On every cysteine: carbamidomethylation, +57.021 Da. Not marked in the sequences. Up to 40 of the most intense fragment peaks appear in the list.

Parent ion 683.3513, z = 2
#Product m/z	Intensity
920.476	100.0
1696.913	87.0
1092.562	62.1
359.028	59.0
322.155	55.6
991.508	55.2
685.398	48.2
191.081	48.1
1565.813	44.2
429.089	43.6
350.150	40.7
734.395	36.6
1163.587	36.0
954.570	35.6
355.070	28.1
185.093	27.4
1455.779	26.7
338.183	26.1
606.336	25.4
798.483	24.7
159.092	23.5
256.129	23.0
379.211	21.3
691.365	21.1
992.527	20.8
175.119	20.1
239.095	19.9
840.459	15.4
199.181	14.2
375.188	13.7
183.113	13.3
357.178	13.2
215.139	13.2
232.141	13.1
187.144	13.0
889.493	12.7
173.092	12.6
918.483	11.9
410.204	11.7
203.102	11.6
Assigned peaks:
  175.12 y1
  232.14 y2
  379.21 y3
  606.34 y5
  734.40 y6
  920.48 y7
  991.51 y8
  1092.56 y9
  1163.59 y10
  203.10 b2
  375.19 b4
  185.09 b2-H2O
  256.13 b3-H2O
  357.18 b4-H2O
  159.09 immonium W
Candidates, best first:
#1 TTATAWQNLFGR [99%]
Theoretical neutral mass: 1364.6837 Da
Precursor mass error: +3.2 ppm
Matched intensity: 39%
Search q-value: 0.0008
Organism: Pseudomonas aeruginosa
Precursor neutral mass: 1364.688 Da
Specificity: one end was not made by the enzyme
Order not shown by the fragments: N8-L9

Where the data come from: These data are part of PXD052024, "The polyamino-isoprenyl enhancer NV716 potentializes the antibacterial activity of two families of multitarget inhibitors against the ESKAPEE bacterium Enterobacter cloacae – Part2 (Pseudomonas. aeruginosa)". Organism of origin: Pseudomonas aeruginosa BWHPSA046. Lysate (1 mg/mL) incubated with CyC32yne 200 µM or DMSO overnight; click reaction with desthiobiotin-PEG3-azide; acetone precipitation; streptavidin enrichment; in-gel trypsin digestion; nanoLC-MS/MS on Q Exactive Plus (HCD). Sample details: strain: PAO1; material: total cell lysate; extract: streptavidin enrichment of desthiobiotin-clicked proteins. Proteins were digested with trypsin. Instrument for these spectra: Q Exactive Plus. The peak lists were processed by MaxQuant, which moves fragments of known charge to their 1+ m/z.